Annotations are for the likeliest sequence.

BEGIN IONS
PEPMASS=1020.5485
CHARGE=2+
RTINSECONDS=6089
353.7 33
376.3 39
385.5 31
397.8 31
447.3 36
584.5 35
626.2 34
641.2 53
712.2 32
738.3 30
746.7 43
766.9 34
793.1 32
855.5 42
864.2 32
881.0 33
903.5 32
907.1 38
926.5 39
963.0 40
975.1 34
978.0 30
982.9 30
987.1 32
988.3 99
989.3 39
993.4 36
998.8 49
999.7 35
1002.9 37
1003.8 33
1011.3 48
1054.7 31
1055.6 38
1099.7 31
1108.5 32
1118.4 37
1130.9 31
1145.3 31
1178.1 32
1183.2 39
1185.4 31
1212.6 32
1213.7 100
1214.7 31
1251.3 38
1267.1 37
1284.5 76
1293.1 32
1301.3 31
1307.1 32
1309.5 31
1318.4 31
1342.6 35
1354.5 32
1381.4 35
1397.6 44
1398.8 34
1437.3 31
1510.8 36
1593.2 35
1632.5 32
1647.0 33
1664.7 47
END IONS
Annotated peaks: {"y1 +K(+229.16)": 376.3, "y2 +A": 447.3, "y3 +H": 584.5, "y4 +G": 641.2, "y6 +TL": 855.5, "y7 +A": 926.5, "y8 +E": 1055.6, "y10 +GT": 1213.7, "y11 +A": 1284.5, "y12 +L": 1397.6, "y13 +L": 1510.8, "y17^2": 963.0, "b12": 1185.4, "b17": 1664.7, "b6-NH3": 626.2, "b7-H2O": 738.3, "prec-H2O^2": 1011.3, "y10 iso1": 1214.7, "y12 iso1": 1398.8}
First choice: DQASQLLAGTEATLGHAK(+229.16) (99%)
Elemental formula: C84[13C]4H147N24[15N]O30
Monoisotopic mass: 2039.0850 Da
Mass error: -1.3 ppm
Matched intensity: 34%
Protein: Laminin subunit alpha-5 (LAMA5, O15230)
Organism: Homo sapiens
Precursor neutral mass: 2039.082 Da
Residues the ladder does not order: Q2-Q5, G9-T10, T13-L14

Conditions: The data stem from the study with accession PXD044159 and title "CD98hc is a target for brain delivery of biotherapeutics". Derived from Homo sapiens. Protein digestion was performed with trypsin. Tandem mass spectra were obtained on Orbitrap Fusion by means of CID fragmentation. Fragment m/z values are accurate only to about 0.5.